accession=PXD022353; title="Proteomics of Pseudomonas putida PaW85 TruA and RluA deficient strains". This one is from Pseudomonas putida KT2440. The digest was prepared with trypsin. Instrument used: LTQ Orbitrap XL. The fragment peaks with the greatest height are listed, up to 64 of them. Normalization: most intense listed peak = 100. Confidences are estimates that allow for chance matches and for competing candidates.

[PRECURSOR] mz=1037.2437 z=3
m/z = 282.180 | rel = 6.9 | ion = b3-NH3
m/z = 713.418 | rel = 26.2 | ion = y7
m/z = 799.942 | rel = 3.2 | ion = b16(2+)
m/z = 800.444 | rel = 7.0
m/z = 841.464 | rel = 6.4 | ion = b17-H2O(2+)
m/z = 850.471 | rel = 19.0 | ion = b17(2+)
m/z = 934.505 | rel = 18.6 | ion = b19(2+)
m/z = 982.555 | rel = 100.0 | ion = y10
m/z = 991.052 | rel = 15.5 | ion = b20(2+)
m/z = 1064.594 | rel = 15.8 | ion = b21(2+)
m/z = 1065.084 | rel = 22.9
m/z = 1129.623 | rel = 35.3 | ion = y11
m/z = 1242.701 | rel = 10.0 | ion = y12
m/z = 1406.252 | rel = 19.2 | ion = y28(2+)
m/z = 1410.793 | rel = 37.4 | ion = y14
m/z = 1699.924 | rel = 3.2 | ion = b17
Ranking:
1. GLKPLAVIHGHAAFADTPALFPTAPIGAIDK - possible
Precursor neutral mass: 3108.709 Da